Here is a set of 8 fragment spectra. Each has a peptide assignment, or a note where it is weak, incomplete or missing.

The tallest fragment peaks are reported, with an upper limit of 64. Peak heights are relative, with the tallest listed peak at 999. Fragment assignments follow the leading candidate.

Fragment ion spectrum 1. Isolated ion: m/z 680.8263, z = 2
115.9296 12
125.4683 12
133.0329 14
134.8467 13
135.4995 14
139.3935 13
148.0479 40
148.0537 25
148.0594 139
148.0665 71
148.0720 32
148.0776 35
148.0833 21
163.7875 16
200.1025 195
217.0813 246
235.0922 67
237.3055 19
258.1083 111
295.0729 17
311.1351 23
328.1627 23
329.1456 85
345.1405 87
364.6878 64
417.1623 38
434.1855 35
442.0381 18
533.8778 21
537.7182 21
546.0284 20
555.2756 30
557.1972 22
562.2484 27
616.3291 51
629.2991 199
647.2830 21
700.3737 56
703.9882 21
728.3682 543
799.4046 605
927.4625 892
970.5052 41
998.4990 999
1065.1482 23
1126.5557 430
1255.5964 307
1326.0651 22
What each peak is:
235.0922  y2
434.1855  y4
562.2484  y5
629.2991  b5
728.3682  b6
364.6878  b6^2+
799.4046  b7
927.4625  b8
998.4990  b9
1126.5557  b10
1255.5964  b11
217.0813  y2-H2O
345.1405  y3-H2O
417.1623  y4-NH3
700.3737  a6
970.5052  a9
200.1025  int. AQ
258.1083  int. QE
311.1351  int. AQE-H2O
328.1627  int. QAQ
329.1456  int. AQE
Proposed peptide: [+57.0215]-RTGQEVAQAQES [0.55]; RTGQE[+57.0215]VAQAQES [0.15]
Localization is not certain.

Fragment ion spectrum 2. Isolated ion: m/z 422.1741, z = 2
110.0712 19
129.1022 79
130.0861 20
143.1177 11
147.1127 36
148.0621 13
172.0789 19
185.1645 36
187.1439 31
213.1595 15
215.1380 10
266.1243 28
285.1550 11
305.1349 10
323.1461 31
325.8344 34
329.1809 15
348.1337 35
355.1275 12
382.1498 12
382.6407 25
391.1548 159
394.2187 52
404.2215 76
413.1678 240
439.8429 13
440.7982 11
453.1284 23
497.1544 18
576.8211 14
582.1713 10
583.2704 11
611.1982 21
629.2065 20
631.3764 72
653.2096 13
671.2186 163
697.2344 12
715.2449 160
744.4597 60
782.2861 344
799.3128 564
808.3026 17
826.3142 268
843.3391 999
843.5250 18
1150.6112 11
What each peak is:
147.1127  y1
629.2065  y5
215.1380  b2
497.1544  b4
697.2344  b6
129.1022  y1-H2O
130.0861  y1-NH3
329.1809  y3-H2O
611.1982  y5-H2O
187.1439  a2
413.1678  precursor-H2O^2+
843.3391  precursor
Proposed peptide: TLEDEAK with a calcium ion in place of two protons (+37.947 Da) (unlocalised) [0.30]

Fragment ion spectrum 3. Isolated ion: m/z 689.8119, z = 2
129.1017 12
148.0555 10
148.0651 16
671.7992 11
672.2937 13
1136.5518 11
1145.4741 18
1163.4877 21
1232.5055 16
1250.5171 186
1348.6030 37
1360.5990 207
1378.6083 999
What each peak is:
1250.5171  y11
1145.4741  b10
1232.5055  b11
129.1017  y1-H2O
1378.6083  precursor
Proposed peptide: KELQN[-17.0265]SM[+15.9949]AEDSK [0.20]; KELQ[-17.0265]NSM[+15.9949]AEDSK [0.15]
Localization is not certain.

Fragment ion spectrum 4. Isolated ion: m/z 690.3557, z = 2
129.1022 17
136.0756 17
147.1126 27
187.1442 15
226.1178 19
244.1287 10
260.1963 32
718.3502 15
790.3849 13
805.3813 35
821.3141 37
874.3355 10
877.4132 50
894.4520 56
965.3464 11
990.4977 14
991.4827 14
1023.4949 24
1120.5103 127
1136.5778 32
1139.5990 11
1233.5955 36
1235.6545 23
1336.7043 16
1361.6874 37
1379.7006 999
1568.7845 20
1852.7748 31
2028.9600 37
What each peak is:
147.1126  y1
260.1963  y2
894.4520  y8
1023.4949  y9
1136.5778  y10
1235.6545  y11
244.1287  b3
1120.5103  b11
1233.5955  b12
129.1022  y1-H2O
226.1178  b3-H2O
1379.7006  precursor
Proposed peptide: GSVLEPEGTVEIK + a sodium ion in place of a proton (+21.982 Da) (site open) [0.90]
Taxon: Mus musculus

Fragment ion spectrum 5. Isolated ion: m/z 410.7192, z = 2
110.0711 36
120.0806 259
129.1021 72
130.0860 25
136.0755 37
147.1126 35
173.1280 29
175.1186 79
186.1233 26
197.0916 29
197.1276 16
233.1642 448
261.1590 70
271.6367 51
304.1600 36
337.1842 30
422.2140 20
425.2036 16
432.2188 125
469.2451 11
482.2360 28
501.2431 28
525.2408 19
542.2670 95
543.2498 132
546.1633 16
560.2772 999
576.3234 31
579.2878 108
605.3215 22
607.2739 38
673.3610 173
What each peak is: none
Proposed peptide: no reliable match

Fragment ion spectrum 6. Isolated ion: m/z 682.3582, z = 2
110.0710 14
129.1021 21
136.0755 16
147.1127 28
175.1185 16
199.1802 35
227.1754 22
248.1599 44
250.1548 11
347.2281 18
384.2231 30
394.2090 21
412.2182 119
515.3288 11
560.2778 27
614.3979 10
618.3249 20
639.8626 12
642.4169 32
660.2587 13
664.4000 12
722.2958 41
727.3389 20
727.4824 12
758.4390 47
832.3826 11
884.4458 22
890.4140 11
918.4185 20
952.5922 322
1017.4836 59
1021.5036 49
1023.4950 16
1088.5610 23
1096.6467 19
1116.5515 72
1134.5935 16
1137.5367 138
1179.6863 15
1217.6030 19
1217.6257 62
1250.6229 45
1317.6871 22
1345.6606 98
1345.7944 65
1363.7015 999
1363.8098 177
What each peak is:
147.1127  y1
248.1599  y2
347.2281  y3
642.4169  y6
1023.4950  y9
1137.5367  y10
1250.6229  y11
227.1754  b2
722.2958  b6
918.4185  b8
1017.4836  b9
1116.5515  b10
1217.6030  b11
129.1021  y1-H2O
199.1802  a2
1088.5610  a10
1363.7015  precursor
Proposed peptide: LLNDEDPVVVTK and a sodium ion in place of a proton (+21.982 Da), position not fixed by the fragments [0.90]
Taxon: Mus musculus

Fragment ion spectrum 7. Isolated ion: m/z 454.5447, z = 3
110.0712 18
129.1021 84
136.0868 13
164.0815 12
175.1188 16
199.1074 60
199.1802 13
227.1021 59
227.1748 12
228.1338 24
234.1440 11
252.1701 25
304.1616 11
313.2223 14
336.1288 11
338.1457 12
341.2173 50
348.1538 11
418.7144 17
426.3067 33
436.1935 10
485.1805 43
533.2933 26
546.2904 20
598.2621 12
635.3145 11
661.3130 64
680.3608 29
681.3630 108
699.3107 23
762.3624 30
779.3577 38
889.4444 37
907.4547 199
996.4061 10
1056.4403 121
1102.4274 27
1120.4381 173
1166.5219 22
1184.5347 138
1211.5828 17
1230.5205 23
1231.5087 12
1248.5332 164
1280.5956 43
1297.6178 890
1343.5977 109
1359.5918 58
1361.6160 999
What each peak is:
175.1188  y1
1120.4381  y8
1248.5332  y9
1056.4403  y8-CH4SO
1102.4274  y8-H2O
1184.5347  y9-CH4SO
1230.5205  y9-H2O
1231.5087  y9-NH3
1361.6160  precursor
Proposed peptide: IKFEM[+15.9949]EQNLR, carrying a calcium ion in place of two protons (+37.947 Da) at an undetermined site [0.25]

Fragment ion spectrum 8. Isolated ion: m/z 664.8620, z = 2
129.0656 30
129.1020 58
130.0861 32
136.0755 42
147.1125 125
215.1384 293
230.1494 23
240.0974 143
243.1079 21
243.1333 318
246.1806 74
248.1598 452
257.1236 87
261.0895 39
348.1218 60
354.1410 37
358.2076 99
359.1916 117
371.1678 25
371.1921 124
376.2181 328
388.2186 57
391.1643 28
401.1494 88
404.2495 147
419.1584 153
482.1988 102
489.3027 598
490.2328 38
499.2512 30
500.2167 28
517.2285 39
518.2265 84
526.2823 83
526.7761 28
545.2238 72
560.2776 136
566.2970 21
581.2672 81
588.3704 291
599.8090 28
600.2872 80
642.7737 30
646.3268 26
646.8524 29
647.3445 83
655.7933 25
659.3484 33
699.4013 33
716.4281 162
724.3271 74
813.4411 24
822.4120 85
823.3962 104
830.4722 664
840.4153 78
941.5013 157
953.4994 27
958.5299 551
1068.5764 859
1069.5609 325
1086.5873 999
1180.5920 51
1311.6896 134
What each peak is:
147.1125  y1
248.1598  y2
376.2181  y3
489.3027  y4
588.3704  y5
716.4281  y6
830.4722  y7
958.5299  y8
1086.5873  y9
243.1333  b2
371.1921  b3
499.2512  b4
840.4153  b7
953.4994  b8
129.1020  y1-H2O
130.0861  y1-NH3
230.1494  y2-H2O
358.2076  y3-H2O
359.1916  y3-NH3
699.4013  y6-NH3
813.4411  y7-NH3
941.5013  y8-NH3
1068.5764  y9-H2O
1069.5609  y9-NH3
599.8090  y10-NH3^2+
724.3271  b6-NH3
822.4120  b7-H2O
823.3962  b7-NH3
215.1384  a2
243.1079  int. QN
257.1236  int. QQ
371.1678  int. QQN
Proposed peptide: LEQQNQVLQTK [0.99]
Chemical formula: C56H97N17O20
Precursor mass error: -0.1 ppm
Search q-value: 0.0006
Order not shown by the fragments: L1-E2

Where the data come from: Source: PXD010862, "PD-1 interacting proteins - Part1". Organism of origin: Mus musculus. The study identifies proteins interacting with the coinhibitory receptor PD-1 in primary mouse CD4+ effector T cells by affinity purification of endogenously Twin-Strep-tagged PD-1 followed by mass spectrometry. Cells from PD-1-OST knock-in mice and from wild-type control mice were left unstimulated or treated with pervanadate for 2, 5 or 15 min, in three independent biological replicates. Cleaved with trypsin. Instrument used: Orbitrap Fusion Lumos. Multiply charged fragments may be listed at their singly charged m/z, since the data were charge-deconvoluted.